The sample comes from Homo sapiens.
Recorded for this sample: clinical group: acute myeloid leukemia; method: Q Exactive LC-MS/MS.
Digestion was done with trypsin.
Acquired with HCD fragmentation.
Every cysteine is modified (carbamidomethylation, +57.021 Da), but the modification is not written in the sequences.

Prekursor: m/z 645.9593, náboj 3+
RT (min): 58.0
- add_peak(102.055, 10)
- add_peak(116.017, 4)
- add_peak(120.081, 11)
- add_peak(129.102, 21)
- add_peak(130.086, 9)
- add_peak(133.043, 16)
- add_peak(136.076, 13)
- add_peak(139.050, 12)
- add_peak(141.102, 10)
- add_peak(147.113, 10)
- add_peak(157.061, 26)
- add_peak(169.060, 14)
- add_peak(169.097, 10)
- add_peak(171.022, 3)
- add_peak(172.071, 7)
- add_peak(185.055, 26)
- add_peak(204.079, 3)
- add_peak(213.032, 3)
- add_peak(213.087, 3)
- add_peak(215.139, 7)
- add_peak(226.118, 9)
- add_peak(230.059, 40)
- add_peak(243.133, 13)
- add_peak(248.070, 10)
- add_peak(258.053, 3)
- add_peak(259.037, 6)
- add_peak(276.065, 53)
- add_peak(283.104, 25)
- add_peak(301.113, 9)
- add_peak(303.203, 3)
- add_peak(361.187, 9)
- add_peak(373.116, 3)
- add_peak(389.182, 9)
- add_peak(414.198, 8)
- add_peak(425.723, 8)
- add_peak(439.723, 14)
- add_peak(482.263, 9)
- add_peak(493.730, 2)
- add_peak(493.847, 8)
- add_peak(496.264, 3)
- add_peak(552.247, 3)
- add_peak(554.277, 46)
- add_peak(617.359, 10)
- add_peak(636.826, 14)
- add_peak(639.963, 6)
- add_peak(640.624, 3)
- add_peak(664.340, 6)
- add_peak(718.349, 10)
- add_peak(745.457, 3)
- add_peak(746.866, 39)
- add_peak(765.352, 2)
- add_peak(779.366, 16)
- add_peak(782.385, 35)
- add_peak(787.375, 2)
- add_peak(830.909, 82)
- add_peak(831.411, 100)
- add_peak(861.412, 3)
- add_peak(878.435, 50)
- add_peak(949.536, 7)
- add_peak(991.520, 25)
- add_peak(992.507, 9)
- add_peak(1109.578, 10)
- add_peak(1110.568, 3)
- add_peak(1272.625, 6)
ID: CDPAGYYCGFKATAAGVK
Confidence: almost certain, 99%
Next best: none close
Formula: C85H126N22O26S2 | Calculated mass: 1934.8655 Da | Mass error: -4.9 ppm | Source protein: Proteasome subunit alpha type-6 (PSMA6, P60900) | Residues: 154-171 | Species: Homo sapiens | Residues the ladder does not order: C1-D2, G9-F10, A12-A15, G16-V17
Labelled peaks: 831.411 = y16^2+ isotope, 830.909 = y16^2+, 276.065 = b2, 554.277 = y16^3+, 746.866 = y14^2+, 782.385 = y15^2+, 129.102 = y1-18, 133.043 = a1, 636.826 = y12^2+, 136.076 = Y immonium, 120.081 = F immonium, 147.113 = y1, 248.070 = a2, 617.359 = y7, 718.349 = y13^2+, 1109.578 = y11, 130.086 = y1-17, 226.118 = internal PAG, 389.182 = internal PAGY, 949.536 = y10, 639.963 = precursor-18^3+, 1272.625 = y12, 303.203 = y3, 745.457 = y8, 373.116 = b3, 258.053 = b2-18, 552.247 = internal PAGYY